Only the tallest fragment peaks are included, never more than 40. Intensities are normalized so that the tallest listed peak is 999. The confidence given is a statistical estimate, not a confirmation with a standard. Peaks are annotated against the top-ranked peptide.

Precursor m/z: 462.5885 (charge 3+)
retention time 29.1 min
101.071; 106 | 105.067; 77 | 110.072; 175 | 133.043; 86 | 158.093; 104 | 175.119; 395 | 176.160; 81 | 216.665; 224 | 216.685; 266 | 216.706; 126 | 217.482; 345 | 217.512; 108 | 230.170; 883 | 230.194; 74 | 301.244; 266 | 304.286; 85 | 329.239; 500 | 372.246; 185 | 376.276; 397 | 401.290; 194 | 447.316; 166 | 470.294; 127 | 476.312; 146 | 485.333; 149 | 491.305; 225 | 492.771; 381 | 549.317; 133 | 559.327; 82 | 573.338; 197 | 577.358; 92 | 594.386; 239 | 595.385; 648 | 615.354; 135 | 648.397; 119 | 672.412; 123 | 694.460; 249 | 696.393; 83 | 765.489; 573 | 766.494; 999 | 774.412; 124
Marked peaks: 133.043 = C(cam) immonium | 230.170 = intact tag | 301.244 = a1 | 329.239 = b1 | 376.276 = y1 | 476.312 = b2 | 491.305 = y2 | 577.358 = b3 | 648.397 = b4
Assignment: [+229.1629]-VFTASC[+57.0215]DK[+229.1629]
Reliability: 99%
Mods: a TMT 6/10/11-plex tag on the N-terminus, carbamidomethylation on C6 and a TMT 6/10/11-plex tag on K8
Formula: C55[13C]8H102N12[15N]2O18S
Precursor mass error: +0.7 ppm
Explained intensity: 28%
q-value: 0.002
Order not fixed by the main ion series: S5-C6

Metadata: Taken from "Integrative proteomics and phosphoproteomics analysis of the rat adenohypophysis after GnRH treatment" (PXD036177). The sample analysed here came from Rattus norvegicus. Recorded for this sample: material: adenohypophysis; multiplexed conditions: negative control and GnRH (gonadorelin) treated. The proteins had been digested by trypsin. Acquisition: HCD on Q Exactive HF.